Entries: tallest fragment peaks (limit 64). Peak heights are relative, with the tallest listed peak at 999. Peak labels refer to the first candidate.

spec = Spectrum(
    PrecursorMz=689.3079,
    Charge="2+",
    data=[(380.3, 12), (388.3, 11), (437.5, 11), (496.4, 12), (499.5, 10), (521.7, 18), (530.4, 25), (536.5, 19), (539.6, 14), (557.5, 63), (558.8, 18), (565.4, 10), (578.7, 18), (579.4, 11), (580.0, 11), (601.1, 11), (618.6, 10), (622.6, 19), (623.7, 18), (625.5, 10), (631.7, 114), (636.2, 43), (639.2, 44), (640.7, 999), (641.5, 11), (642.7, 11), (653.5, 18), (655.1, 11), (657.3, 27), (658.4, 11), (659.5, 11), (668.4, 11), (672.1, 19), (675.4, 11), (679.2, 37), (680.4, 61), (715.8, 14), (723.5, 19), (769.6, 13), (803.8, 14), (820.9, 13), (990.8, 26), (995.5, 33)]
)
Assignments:
557.5 → y5
990.8 → y9
530.4 → y10-98^2
437.5 → b4-98
565.4 → b5-98
723.5 → b7-98
640.7 → precursor-98^2
680.4 → precursor-18^2
Ranked matches:
* YGS[+79.9663]FKGTPPSEK (0.95)
Elemental formula: C59H89N14O22P; Calculated mass: 1376.6013 Da; Precursor mass error: -0.1 ppm; Observed mass: 1376.601 Da

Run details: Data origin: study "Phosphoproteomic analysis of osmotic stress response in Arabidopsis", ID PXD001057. Taxon: Arabidopsis thaliana. Sample conditions: strain: Columbia-0; genotype: wild type; time: 10 d growth, 5 min treatment; medium: modified Murashige and Skoog liquid medium with 1% sucrose; extract: soluble fraction, phosphopeptides enriched by TiO2; fraction: SCX fraction 8. Instrument = LTQ Orbitrap. MS2 resolution: low (0.5 m/z tolerance).